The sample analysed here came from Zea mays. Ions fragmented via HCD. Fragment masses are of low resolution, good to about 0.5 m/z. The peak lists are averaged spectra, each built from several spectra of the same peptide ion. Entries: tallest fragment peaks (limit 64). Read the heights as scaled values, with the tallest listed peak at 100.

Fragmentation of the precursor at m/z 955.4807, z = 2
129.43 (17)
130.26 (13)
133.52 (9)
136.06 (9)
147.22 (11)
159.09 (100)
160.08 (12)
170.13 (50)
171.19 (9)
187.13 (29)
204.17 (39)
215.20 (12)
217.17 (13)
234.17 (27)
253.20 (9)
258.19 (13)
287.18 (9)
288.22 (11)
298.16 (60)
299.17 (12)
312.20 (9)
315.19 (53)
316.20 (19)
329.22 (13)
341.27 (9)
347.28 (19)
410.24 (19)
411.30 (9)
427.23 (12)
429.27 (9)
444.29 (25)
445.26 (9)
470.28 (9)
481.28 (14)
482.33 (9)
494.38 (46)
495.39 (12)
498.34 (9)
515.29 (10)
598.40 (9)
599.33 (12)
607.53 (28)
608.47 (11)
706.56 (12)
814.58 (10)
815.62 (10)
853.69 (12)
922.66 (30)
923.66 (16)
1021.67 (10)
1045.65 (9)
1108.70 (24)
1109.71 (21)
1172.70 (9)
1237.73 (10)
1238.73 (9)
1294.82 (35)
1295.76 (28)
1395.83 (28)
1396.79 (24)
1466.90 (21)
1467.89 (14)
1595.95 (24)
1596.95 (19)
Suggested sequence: WQEATGESVSEVIFLSK, 0.99
PTMs: none; Formula: C86H132N20O29; Monoisotopic mass: 1908.9469 Da; Bonds covered: 14 of 16; Stretches of unproven order: W1-Q2, S10-E11
Identified fragments:
- 147.22: y1
- 217.17: y2-NH3
- 234.17: y2
- 287.18: a2
- 298.16: b2-NH3
- 315.19: b2
- 347.28: y3
- 427.23: b3-NH3
- 444.29: b3
- 445.26: b3 M+1
- 494.38: y4
- 495.39: y4 M+1
- 498.34: b4-NH3
- 515.29: b4
- 598.40: b5-H2O
- 599.33: b5-NH3
- 607.53: y5
- 608.47: y5 M+1
- 706.56: y6
- 853.69: y16-H2O++
- 922.66: y8
- 923.66: y8 M+1
- 1021.67: y9
- 1108.70: y10
- 1109.71: y10 M+1
- 1237.73: y11
- 1238.73: y11 M+1
- 1294.82: y12
- 1295.76: y12 M+1
- 1395.83: y13
- 1396.79: y13 M+1
- 1466.90: y14
- 1467.89: y14 M+1
- 1595.95: y15
- 1596.95: y15 M+1